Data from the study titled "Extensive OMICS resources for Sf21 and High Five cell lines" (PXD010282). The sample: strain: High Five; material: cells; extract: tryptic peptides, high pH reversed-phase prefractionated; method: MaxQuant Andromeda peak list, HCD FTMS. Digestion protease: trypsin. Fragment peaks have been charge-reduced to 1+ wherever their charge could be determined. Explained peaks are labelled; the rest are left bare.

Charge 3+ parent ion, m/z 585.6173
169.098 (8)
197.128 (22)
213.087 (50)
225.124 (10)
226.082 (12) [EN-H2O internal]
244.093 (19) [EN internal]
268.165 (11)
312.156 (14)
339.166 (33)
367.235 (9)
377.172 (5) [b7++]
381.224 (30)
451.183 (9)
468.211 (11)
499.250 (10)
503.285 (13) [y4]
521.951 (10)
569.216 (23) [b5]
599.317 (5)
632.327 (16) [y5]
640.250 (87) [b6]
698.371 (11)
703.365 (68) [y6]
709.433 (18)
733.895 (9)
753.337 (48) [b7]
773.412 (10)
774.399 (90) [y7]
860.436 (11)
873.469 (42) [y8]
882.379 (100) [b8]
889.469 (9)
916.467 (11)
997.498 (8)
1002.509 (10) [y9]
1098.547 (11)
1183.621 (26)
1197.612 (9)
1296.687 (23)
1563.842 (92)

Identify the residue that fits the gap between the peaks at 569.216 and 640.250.
The match is alanine (A): gap 71.034, residue mass 71.037.

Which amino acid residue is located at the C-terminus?
K (lysine).

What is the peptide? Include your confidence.
AHC[Carbamidomethyl]AEALEVAAENIEK (firm)